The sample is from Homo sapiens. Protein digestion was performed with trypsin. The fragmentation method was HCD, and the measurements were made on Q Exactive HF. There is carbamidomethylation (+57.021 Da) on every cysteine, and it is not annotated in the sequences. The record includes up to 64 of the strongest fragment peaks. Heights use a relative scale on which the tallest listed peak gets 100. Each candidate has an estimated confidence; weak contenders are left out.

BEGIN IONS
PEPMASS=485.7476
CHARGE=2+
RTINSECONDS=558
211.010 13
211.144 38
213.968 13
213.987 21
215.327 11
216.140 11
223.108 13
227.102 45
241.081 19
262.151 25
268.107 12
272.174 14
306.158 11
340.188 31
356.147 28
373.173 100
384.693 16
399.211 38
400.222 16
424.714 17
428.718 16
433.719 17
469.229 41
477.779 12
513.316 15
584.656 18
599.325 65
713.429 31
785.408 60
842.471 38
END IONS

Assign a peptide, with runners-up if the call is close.
NAWK[Lactyl]HSR - 90%

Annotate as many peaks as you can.
y2 = 262.15; y3 = 399.21; y4 = 599.33; y5 = 785.41; y6^2+ = 428.72; y5-NH3^2+ = 384.69

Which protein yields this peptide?
mRNA turnover protein 4 homolog (MRTO4, Q9UKD2), residues 58 to 64.

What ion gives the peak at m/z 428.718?
m/z 428.718 is due to y6^2+, that is, the last 6 residues (AWKHSR), charge 2+.